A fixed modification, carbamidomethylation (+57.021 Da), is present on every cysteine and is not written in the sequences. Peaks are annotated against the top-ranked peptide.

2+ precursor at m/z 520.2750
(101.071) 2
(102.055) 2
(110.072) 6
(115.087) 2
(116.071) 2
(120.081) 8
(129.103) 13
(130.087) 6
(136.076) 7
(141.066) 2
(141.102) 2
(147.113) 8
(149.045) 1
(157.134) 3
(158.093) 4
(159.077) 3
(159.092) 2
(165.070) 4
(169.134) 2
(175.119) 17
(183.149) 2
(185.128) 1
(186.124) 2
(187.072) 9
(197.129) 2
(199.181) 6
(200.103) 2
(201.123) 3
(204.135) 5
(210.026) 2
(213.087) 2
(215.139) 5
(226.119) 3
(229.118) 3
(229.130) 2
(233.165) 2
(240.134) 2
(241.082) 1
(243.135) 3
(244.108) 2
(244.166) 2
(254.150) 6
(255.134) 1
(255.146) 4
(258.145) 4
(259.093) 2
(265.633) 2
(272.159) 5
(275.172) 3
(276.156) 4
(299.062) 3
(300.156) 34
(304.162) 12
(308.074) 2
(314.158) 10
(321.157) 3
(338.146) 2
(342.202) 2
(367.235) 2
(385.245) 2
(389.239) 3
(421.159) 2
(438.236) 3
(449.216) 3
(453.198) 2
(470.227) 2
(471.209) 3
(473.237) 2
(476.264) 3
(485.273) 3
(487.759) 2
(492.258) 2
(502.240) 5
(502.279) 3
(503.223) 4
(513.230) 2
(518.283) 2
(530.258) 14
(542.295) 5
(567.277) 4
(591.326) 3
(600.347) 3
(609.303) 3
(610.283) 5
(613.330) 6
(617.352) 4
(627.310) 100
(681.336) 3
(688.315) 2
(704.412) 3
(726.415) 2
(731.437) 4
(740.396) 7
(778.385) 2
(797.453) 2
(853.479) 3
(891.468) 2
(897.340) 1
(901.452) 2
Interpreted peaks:
* 175.119 = y1 +R
* 304.162 = y2 +E
* 530.258 = y4 +PE
* 265.633 = y4(2+)
* 627.310 = y5 +P
* 314.158 = y5(2+)
* 740.396 = y6 +L
* 853.479 = y7 +L
* 187.072 = b2 +AD
* 300.156 = b3 +L
* 158.093 = y1-17
* 513.230 = y4-17
* 609.303 = y5-18
* 610.283 = y5-17
* 159.077 = a2
* 272.159 = a3
* 201.123 = int. DL-28
* 229.118 = int. DL
* 241.082 = int. EE-18
* 259.093 = int. EE
* 342.202 = int. DLL
* 453.198 = int. PPEE
* 102.055 = Imm-E
Best match: ADLLPPEER [0.99]
Modified residues: none; Precursor mass error: +0.8 ppm; Backbone bonds with an ion: 6 of 8; Observed mass: 1038.535 Da; Order not fixed by the main ion series: A1-D2, P6-E7

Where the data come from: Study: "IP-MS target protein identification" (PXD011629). Monoclonal antibodies were used to immunoprecipitate their target proteins from cell culture extracts, maize or zebrafish tissue lysates. The specific bands, identified by comparison with a negative antibody control on SDS-PAGE and Western blot, were excised and analysed by LC-MS/MS to identify the antigen. Conditions of this sample: material: SDS-PAGE gel band of immunoprecipitate; treatment: immunoprecipitation with monoclonal antibody; extract: antibody pull-down, in-gel digest. For digestion, trypsin was used. Note that fragmentation was by HCD.